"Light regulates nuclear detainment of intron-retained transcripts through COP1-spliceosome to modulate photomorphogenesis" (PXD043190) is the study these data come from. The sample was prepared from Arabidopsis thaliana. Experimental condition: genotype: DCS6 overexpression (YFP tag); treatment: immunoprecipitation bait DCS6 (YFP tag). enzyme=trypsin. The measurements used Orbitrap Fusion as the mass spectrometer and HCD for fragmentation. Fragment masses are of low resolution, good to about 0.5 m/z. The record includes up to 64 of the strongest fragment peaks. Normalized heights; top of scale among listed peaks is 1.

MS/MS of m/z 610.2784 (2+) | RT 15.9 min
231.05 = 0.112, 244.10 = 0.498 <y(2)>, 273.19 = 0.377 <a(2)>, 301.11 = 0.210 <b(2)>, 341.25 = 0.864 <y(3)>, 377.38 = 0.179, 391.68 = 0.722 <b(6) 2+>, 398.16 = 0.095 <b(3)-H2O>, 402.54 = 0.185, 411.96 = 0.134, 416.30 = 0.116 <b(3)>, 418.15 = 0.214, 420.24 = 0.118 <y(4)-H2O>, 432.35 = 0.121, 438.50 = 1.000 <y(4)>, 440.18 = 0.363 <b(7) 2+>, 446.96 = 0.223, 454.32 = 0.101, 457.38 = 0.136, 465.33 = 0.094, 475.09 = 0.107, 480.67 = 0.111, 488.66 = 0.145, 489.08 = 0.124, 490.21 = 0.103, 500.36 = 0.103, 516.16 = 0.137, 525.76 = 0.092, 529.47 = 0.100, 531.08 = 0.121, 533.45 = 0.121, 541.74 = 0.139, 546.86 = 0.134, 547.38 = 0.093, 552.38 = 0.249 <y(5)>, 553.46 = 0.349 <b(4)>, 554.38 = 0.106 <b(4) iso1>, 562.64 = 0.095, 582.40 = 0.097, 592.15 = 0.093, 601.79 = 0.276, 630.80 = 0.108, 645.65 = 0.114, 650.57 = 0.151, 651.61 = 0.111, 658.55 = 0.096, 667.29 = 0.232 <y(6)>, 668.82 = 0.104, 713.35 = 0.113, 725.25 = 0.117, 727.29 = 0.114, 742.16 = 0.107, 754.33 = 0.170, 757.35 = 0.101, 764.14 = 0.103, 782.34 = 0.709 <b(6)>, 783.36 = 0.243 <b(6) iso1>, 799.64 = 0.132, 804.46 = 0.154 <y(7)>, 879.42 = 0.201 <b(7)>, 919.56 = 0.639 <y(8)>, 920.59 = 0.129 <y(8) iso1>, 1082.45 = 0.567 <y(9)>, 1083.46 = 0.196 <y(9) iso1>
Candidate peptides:
- HYDHDNPPPK - secure, 99%
Molecular formula: C54H74N16O17
Calculated monoisotopic mass: 1218.5418 Da
Precursor mass error: +0.4 ppm
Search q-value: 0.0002
Termini: one end was not made by the enzyme
Order not shown by the fragments: P9-K10